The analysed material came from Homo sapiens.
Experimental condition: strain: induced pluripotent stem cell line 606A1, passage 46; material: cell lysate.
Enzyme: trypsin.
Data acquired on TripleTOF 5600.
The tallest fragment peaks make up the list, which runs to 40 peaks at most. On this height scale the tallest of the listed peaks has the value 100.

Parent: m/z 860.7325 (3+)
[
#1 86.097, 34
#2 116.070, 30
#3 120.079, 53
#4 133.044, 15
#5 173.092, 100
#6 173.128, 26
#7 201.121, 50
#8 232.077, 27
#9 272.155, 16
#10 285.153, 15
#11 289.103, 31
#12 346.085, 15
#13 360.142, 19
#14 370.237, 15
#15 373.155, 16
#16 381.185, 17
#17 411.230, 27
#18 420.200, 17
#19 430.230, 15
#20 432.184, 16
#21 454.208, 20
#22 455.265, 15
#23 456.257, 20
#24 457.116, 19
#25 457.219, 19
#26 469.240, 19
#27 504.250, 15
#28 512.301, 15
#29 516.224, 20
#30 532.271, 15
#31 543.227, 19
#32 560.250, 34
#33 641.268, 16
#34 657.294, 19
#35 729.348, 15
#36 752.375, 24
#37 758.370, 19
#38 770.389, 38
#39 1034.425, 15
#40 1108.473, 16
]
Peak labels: 173.092 = y2, 120.079 = imm. F, 201.121 = b2, 770.389 = b7, 86.097 = imm. L/I, 560.250 = b5, 116.070 = y1, 173.128 = a2, 752.375 = b7-H2O, 657.294 = b6, 543.227 = b5-NH3, 432.184 = b4, 272.155 = b3, 285.153 = internal GGLG, 346.085 = internal DDD, 532.271 = internal PISFS
Likeliest peptide: SLAC(+57.02)QPISFSGFGAEDDDLGGLGLGP
Reliability: 0.90
Chemical formula: C112H170N28O40S
Precursor mass error: -3.6 ppm
Share of listed intensity explained: 53%
Backbone bonds with an ion: 8 of 25
Source protein: DNA polymerase delta subunit 2 (POLD2, P49005)
Position in protein: 444-469